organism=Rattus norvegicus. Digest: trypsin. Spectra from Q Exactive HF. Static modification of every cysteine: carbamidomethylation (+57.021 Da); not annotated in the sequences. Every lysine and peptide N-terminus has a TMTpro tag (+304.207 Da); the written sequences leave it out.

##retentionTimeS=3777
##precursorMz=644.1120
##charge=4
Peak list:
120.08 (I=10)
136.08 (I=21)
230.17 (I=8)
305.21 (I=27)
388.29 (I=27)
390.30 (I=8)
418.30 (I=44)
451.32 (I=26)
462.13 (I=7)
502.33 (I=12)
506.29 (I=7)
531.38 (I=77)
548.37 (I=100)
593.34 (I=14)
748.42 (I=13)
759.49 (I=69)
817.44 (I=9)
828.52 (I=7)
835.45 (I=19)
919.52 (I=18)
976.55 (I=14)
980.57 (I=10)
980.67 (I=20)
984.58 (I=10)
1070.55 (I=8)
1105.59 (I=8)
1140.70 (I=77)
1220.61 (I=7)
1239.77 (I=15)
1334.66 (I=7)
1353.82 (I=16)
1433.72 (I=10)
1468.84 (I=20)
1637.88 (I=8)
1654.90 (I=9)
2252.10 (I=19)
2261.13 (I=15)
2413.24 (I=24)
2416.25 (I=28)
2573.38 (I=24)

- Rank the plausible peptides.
  * ILLDCGEDNVCKPK, 99%

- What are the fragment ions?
  451.32 (y1); 548.37 (y2); 980.67 (y3); 1140.70 (y4); 1239.77 (y5); 1353.82 (y6); 1468.84 (y7); 1654.90 (y9); 418.30 (b1); 531.38 (b2); 759.49 (b4); 919.52 (b5); 976.55 (b6); 1105.59 (b7); 1220.61 (b8); 1334.66 (b9); 1433.72 (b10); 1637.88 (y9-NH3); 390.30 (a1); 462.13 (internal DCGE); 593.34 (internal CK); 305.21 (intact tag)